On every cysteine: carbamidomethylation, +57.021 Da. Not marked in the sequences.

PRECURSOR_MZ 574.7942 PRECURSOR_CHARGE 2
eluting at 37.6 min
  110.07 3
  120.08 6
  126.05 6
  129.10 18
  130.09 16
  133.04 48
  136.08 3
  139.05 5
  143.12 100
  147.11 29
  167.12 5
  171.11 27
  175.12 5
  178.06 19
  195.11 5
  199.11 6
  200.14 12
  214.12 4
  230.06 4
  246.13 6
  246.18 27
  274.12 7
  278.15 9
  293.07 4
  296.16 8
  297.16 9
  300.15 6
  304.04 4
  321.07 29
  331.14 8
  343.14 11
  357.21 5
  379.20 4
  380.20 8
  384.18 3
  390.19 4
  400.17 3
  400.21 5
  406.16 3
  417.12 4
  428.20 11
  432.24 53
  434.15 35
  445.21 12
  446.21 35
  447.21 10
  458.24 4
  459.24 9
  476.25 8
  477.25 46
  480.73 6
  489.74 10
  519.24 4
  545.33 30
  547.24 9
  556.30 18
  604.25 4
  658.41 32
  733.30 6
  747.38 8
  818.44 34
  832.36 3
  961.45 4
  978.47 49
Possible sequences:
  AVCCLIGEVK, probability 99%
Modifications: only the fixed ones
Formula: C48H85N13O15S2
Precursor error: +0.8 ppm
Intensity explained: 64%
Bond coverage: 7 of 9
Protein: Superoxide dismutase [Cu-Zn] (LOC116305326, A0A6P8IYQ1)
Protein positions: 5-14
Order not fixed by the main ion series: A1-V2, G7-E8
Peaks accounted for: {"129.10": "y1-H2O", "130.09": "y1-NH3", "133.04": "Imm-C(cam)", "143.12": "a2", "147.11": "y1", "171.11": "b2", "246.13": "internal-CL-CO", "246.18": "y2", "274.12": "internal-CL", "293.07": "internal-CC-CO", "300.15": "internal-IGE", "321.07": "internal-CC", "331.14": "b3", "357.21": "y3-H2O", "432.24": "y4", "434.15": "internal-CCL", "480.73": "y8-H2O++", "489.74": "y8++", "545.33": "y5", "547.24": "internal-CCLI", "604.25": "b5", "658.41": "y6", "818.44": "y7", "961.45": "y8-NH3", "978.47": "y8"}

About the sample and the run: Taxonomy: Actinia fragacea. The sample: extract: SDT buffer protein extract, trypsin digest. Cleaved with trypsin. Run on Q Exactive HF.